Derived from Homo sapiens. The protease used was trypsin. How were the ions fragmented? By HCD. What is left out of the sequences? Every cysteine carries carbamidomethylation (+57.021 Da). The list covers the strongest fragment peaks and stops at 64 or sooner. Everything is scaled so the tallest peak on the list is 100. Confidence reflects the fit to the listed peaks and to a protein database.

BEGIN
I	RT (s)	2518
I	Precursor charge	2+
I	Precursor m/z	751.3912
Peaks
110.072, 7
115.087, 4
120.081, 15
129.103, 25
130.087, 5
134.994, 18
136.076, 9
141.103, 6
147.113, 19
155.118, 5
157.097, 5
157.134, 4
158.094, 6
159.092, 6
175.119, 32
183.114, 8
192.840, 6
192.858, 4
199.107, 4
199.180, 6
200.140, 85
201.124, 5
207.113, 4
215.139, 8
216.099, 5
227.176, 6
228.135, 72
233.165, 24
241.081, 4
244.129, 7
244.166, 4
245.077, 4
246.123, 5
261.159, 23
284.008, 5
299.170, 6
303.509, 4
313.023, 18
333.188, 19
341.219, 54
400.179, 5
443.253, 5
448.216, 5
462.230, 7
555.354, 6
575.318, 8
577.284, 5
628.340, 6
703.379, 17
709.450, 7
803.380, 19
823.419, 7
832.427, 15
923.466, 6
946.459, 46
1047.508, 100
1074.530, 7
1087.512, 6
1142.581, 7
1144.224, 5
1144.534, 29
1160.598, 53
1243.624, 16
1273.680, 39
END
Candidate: NILLTNEQLESAR at M+1 (good)
Modifications: none; Formula: C63H109N19O23; Bonds covered: 10 of 12; Species: Homo sapiens; Measured neutral mass: 1500.768 Da (M+1 peak)
Annotation: y9 (1047.508), a2 (200.140), b2 (228.135), b3 (341.219), y10 (1160.598), y8 (946.459), y11 (1273.680), y1 (175.119), y3 (333.188), y6 (703.379), y7 (832.427), int. LT (215.139), y5 (575.318), y10-H2O (1142.581), y4 (462.230), int. IL (227.176), int. IL-CO (199.180), b5 (555.354), y1-NH3 (158.094), y11-H2O²⁺ (628.340), int. TN (216.099)